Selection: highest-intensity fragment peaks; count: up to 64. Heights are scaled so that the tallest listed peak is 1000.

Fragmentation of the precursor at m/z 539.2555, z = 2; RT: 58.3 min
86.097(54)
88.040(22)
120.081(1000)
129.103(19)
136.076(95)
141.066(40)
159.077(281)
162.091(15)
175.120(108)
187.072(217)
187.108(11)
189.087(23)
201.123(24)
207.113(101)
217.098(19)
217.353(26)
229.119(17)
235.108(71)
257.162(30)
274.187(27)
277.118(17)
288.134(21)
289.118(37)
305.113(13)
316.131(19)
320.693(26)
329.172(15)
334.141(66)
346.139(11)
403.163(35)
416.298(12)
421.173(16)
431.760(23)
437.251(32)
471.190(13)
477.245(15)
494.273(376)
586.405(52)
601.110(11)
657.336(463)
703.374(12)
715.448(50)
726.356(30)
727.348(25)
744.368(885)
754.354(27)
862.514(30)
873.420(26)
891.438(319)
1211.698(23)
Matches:
- DAFSYGYVR - 99%
Modified residues: none; Formula: C50H68N12O15; Precursor mass error: +3.5 ppm; Backbone bonds with an ion: 7 of 8; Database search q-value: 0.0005; From protein: Zinc transporter 7 (SLC30A7, Q8NEW0); Protein's organism: Homo sapiens; Precursor neutral mass: 1076.496 Da
Ions assigned:
86.097(54) ?
88.040(22) a1
120.081(1000) F immonium
129.103(19) ?
136.076(95) Y immonium
141.066(40) ?
159.077(281) a2
162.091(15) ?
175.120(108) y1
187.072(217) b2
187.108(11) ?
189.087(23) ?
201.123(24) ?
207.113(101) internal-FS-28
217.098(19) internal-FS-18
217.353(26) ?
229.119(17) ?
235.108(71) internal-FS
257.162(30) y2-17
274.187(27) y2
277.118(17) ?
288.134(21) ?
289.118(37) ?
305.113(13) ?
316.131(19) b3-18
320.693(26) ?
329.172(15) y5^2+
334.141(66) b3
346.139(11) ?
403.163(35) b4-18
416.298(12) ?
421.173(16) b4
431.760(23) ?
437.251(32) y3
471.190(13) internal-SYGY
477.245(15) y4-17
494.273(376) y4
586.405(52) ?
601.110(11) ?
657.336(463) y5
703.374(12) ?
715.448(50) ?
726.356(30) y6-18
727.348(25) y6-17
744.368(885) y6
754.354(27) ?
862.514(30) ?
873.420(26) y7-18
891.438(319) y7
1211.698(23) ?

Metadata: Derived from Homo sapiens. Experimental condition: extract: MHC class I immunoprecipitated peptides. The peptides were measured without protease digestion. Acquired on orbitrap.